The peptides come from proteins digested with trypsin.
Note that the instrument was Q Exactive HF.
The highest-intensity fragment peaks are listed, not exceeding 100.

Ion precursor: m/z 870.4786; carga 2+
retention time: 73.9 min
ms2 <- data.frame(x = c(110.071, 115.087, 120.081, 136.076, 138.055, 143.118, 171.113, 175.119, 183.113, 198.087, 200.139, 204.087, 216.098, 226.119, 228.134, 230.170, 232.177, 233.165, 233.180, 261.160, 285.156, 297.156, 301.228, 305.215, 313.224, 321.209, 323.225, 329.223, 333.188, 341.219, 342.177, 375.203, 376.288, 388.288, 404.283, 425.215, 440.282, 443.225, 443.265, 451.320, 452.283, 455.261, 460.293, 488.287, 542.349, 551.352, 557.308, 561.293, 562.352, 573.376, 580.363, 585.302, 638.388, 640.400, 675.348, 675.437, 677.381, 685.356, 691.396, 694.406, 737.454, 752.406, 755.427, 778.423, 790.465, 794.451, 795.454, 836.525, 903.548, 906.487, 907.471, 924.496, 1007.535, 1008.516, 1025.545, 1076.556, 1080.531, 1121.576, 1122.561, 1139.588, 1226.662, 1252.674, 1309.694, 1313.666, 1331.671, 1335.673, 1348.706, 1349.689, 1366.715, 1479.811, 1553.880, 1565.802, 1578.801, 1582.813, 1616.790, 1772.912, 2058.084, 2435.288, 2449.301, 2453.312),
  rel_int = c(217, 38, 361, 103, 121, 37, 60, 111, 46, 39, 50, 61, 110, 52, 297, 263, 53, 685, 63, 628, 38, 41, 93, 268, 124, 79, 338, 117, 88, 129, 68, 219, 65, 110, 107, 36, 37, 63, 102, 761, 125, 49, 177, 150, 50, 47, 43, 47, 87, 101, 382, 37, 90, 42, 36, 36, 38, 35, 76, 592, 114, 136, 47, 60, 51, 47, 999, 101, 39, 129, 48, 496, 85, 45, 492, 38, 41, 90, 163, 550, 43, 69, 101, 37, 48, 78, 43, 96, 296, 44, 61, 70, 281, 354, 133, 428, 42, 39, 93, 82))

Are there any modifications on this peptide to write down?
Yes, this peptide carries a TMTpro tag on K13.

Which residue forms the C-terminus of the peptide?
K (lysine).

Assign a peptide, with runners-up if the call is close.
LFIGGLNTETNEK(tmtpro) - confident, 99%

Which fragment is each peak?
120.081: imm F; 143.118: int. IG-CO; 171.113: int. IG; 198.087: int. NT-H2O; 200.139: int. LN-CO; 216.098: int. NT; 228.134: int. LN; 233.165: a2; 261.160: b2; 285.156: int. GLN; 305.215: tag ion; 341.219: int. IGGL; 342.177: int. GGLN; 375.203: int. FIGG; 451.320: y1; 460.293: a5; 488.287: b5; 561.293: y7-H2O(2+); 562.352: y2-H2O; 580.363: y2; 675.348: y10-NH3(2+); 677.381: y3-NH3; 694.406: y3; 778.423: y4-NH3; 795.454: y4; 906.487: y5-H2O; 907.471: y5-NH3; 924.496: y5; 1007.535: y6-H2O; 1008.516: y6-NH3; 1025.545: y6; 1121.576: y7-H2O; 1122.561: y7-NH3; 1139.588: y7; 1252.674: y8; 1309.694: y9; 1348.706: y10-H2O; 1349.689: y10-NH3; 1366.715: y10; 1479.811: y11

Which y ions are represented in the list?
y1, y2, y3, y4, y5, y6, y7, y8, y9, y10 and y11.

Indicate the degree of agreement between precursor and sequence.
Expected m/z 870.4786; deviation 0.0 ppm.

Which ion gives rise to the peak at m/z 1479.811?
Assignment for m/z 1479.811: y11, i.e. the last 11 residues (IGGLNTETNEK), charge 1+.